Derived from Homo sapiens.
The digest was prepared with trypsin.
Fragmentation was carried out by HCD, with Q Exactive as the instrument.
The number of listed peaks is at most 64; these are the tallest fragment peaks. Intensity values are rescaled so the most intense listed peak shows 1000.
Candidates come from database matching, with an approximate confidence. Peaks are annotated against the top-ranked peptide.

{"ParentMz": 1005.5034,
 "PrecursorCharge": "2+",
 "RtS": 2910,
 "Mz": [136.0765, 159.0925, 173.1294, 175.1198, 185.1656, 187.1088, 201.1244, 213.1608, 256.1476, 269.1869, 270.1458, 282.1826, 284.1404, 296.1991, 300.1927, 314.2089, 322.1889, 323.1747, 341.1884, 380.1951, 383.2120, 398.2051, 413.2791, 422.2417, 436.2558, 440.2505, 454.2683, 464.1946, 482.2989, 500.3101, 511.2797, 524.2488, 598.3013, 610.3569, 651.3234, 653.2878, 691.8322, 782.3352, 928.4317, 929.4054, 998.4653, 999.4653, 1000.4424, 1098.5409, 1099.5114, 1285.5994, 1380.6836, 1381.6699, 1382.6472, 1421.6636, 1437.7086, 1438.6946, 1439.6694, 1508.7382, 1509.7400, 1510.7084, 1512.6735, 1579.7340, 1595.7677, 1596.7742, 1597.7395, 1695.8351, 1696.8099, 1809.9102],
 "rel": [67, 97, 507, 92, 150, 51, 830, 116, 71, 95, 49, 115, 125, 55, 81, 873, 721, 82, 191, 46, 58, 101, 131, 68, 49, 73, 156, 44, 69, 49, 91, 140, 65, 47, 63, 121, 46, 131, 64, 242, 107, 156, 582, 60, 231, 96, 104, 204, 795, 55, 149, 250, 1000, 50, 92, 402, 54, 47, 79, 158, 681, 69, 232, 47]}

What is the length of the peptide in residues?
Residues: 18.

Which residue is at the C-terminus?
The residue is arginine (R).

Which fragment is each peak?
175.1198: y1 +R, 322.1889: y2 +F, 524.2488: y4 +SN[Deamidated], 653.2878: y5 +Q[Deamidated], 782.3352: y6 +E, 929.4054: y7 +F, 1000.4424: y8 +A, 1099.5114: y9 +V, 1285.5994: y10 +W, 1382.6472: y11 +P, 691.8322: y11++, 1439.6694: y12 +G, 1510.7084: y13 +A, 1597.7395: y14 +S, 1696.8099: y15 +V, 201.1244: b2 +SI, 314.2089: b3 +I, 413.2791: b4 +V, 500.3101: b5 +S, 1421.6636: y12-H2O, 1579.7340: y14-H2O, 296.1991: b3-H2O, 482.2989: b5-H2O, 610.3569: b7-H2O, 173.1294: a2, 185.1656: int IV-CO, 187.1088: int VS, 213.1608: int IV, 256.1476: int PW-CO, 282.1826: int IVS-H2O, 284.1404: int PW, 300.1927: int IVS, 383.2120: int PWV, 159.0925: imm(W)

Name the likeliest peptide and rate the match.
SIIVSAGPWVAFEQ[Deamidated]SN[Deamidated]FR (0.99)